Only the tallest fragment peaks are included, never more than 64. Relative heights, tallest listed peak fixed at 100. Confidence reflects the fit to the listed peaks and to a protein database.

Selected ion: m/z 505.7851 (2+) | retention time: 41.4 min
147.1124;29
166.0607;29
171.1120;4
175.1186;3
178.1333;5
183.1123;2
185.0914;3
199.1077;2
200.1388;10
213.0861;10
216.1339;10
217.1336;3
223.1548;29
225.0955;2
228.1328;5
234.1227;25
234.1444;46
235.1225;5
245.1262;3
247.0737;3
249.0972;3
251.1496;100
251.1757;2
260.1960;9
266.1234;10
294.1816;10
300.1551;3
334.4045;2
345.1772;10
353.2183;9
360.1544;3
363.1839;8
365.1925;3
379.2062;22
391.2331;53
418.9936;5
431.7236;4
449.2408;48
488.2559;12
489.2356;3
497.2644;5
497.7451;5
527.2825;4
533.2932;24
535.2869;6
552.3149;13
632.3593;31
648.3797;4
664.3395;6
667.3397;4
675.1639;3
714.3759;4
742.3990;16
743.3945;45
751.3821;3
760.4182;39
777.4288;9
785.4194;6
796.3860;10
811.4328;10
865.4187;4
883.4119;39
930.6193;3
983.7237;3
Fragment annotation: 147.1124 y1, 234.1444 y2, 363.1839 y3, 533.2932 y5, 632.3593 y6, 760.4182 y7, 449.2408 y8++, 251.1496 b2, 379.2062 b3, 648.3797 b6, 777.4288 b7, 216.1339 y2-H2O, 345.1772 y3-H2O, 742.3990 y7-H2O, 743.3945 y7-NH3, 223.1548 a2, 497.2644 precursor-NH3++, 171.1120 internal-GL, 200.1388 internal-QV-CO, 228.1328 internal-QV, 266.1234 internal-HQ, 300.1551 internal-GLE, 365.1925 internal-HQV
Peptide: LHQVGLESK
Match confidence: almost certain, 99%
Not ruled out: n/a
Molecular formula: C44H75N13O14
Calculated monoisotopic mass: 1009.5556 Da
Precursor mass error: +0.0 ppm
Matched intensity: 61%
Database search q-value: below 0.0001
Source protein: ABC transporter ATP-binding protein (B9G79_03765, A0A1Z3N5K3)
Species: Bdellovibrio bacteriovorus
Order not shown by the fragments: G5-L6
Probably mixed in: KSEDYLTR [z=2] - 175.1186 y1, 552.3149 y4, 667.3397 y5, 796.3860 y6, 883.4119 y7

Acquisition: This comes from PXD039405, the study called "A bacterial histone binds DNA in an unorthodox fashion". The sample: organism: Bdellovibrio bacteriovorus; material: cells; extract: whole cell extract; method: Q Exactive, HCD, 120 min gradient. Protein cleavage by trypsin. Fragmentation technique: HCD.